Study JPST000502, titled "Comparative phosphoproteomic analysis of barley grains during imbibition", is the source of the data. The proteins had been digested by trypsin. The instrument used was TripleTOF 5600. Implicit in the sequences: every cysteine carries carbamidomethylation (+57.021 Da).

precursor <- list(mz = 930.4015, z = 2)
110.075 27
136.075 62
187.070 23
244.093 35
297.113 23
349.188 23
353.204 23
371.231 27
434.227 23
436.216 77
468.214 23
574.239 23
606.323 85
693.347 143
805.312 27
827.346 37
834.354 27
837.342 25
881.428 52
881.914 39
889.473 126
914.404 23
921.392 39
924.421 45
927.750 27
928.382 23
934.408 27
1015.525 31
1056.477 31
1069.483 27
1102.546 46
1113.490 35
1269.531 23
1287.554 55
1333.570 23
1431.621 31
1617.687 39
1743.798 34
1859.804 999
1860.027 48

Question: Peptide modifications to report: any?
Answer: Yes, list phosphorylation on S10.

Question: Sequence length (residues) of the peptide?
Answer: Peptide length = 19 residues.

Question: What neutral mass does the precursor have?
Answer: With 1.00728 as the proton mass, (m/z − 1.00728) × 2 = 1858.788 Da.

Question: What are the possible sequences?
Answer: ELGEGSSSGS[Phospho]PVSGLSSSR, probability 0.99

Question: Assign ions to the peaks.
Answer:
1859.804,precursor
693.347,y7
889.473,y9
606.323,y6
436.216,y4
1287.554,y13
881.428,precursor-H3PO4++
1102.546,y12-H3PO4
921.392,precursor-H2O++
1617.687,y17
1113.490,y11
244.093,internal GEG
1015.525,y11-H3PO4
1431.621,y15
1056.477,y10
1069.483,b12-H3PO4
349.188,y3
1269.531,y13-H2O
468.214,b5-H2O

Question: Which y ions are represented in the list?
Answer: y3, y4, y6, y7, y9, y10, y11, y13, y15 and y17.

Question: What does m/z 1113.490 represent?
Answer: Ion: y11. m/z: 1113.490. Corresponds to the last 11 residues (GSPVSGLSSSR), charge 1+.